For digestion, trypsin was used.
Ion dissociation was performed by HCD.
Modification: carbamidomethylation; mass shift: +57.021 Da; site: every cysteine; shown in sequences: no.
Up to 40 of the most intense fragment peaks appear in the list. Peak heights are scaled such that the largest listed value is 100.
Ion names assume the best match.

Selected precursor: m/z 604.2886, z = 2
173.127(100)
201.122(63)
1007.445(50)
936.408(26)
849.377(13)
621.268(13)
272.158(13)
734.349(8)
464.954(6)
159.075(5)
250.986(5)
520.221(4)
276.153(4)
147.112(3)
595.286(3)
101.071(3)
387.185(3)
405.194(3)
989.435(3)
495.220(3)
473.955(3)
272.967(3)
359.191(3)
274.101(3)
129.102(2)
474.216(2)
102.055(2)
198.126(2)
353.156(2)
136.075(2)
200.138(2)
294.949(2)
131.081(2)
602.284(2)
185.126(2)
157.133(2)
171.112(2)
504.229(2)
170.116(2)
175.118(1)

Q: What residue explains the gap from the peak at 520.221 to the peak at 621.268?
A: Delta = 101.047; match: threonine (T) (residue mass 101.048).

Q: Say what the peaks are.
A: {"147.11": "y1+", "276.15": "y2+", "405.19": "y3+", "520.22": "y4+", "621.27": "y5+", "734.35": "y6+", "849.38": "y7+", "936.41": "y8+", "1007.45": "y9+", "504.23": "y9++", "201.12": "b2+", "272.16": "b3+", "359.19": "b4+", "474.22": "b5+", "129.10": "y1-H2O+", "387.19": "y3-H2O+", "989.44": "y9-H2O+", "495.22": "y9-H2O++", "173.13": "a2+", "131.08": "int AS-CO", "157.13": "int LA-CO", "159.08": "int AS", "185.13": "int LA", "274.10": "int ASD", "102.06": "imm. E"}

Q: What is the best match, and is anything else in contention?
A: SLASDITDEQ(deam)K (prob. 99%)

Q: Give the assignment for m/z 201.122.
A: The peak at m/z 201.122 is assigned to b2+, which represents the first 2 residues (SL), charge 1+.